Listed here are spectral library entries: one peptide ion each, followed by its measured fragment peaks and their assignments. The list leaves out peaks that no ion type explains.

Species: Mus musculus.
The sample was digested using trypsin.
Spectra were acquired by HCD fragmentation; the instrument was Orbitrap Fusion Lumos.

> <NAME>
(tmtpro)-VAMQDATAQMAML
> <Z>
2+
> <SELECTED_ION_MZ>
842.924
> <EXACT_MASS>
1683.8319
<peak mz="1220.624" i="20"/> = b9
<peak mz="1092.570" i="41"/> = b8
<peak mz="1074.560" i="17"/> = b8-H2O
<peak mz="1021.533" i="41"/> = b7
<peak mz="1003.521" i="22"/> = b7-H2O
<peak mz="920.485" i="78"/> = b6
<peak mz="849.447" i="78"/> = b5
<peak mz="734.420" i="91"/> = b4
<peak mz="606.361" i="100"/> = b3
<peak mz="475.320" i="79"/> = b2
<peak mz="404.284" i="48"/> = b1
<peak mz="375.135" i="20"/> = internal MQD
<peak mz="331.144" i="25"/> = internal AMQ
<peak mz="305.216" i="11"/> = whole tag
<peak mz="301.151" i="24"/> = internal TAQ
<peak mz="263.142" i="20"/> = y2
<peak mz="244.093" i="29"/> = internal QD
<peak mz="203.085" i="15"/> = internal AM
<peak mz="200.103" i="25"/> = internal AQ
<peak mz="173.092" i="24"/> = internal AT
<peak mz="104.053" i="26"/> = imm M
<peak mz="101.071" i="14"/> = imm Q
$$$$
Reliability: high, 99%

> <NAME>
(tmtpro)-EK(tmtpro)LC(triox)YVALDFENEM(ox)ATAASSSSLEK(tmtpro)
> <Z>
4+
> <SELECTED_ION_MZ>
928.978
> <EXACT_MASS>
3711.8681
<peak mz="1293.698" i="11"/> = b5
<peak mz="1183.652" i="11"/> = y9
<peak mz="1112.611" i="24"/> = y8
<peak mz="1041.577" i="33"/> = y7
<peak mz="979.645" i="16"/> = b3
<peak mz="954.545" i="28"/> = y6
<peak mz="867.511" i="29"/> = y5
<peak mz="866.558" i="11"/> = b2
<peak mz="788.953" i="16"/> = b8++
<peak mz="780.480" i="31"/> = y4
<peak mz="732.408" i="37"/> = b7++
<peak mz="696.889" i="44"/> = b6++
<peak mz="693.447" i="33"/> = y3
<peak mz="647.356" i="62"/> = b5++
<peak mz="580.363" i="100"/> = y2
<peak mz="565.823" i="72"/> = b4++
<peak mz="562.355" i="14"/> = y2-H2O
<peak mz="490.326" i="97"/> = b3++
<peak mz="451.320" i="93"/> = y1
<peak mz="434.257" i="24"/> = b1
<peak mz="433.784" i="33"/> = b2++
<peak mz="391.129" i="10"/> = internal NEM(ox)
<peak mz="305.215" i="17"/> = whole tag
<peak mz="244.093" i="16"/> = internal EN
<peak mz="226.082" i="11"/> = internal EN-H2O
<peak mz="120.081" i="12"/> = imm F
$$$$
Reliability: fairly high, 90%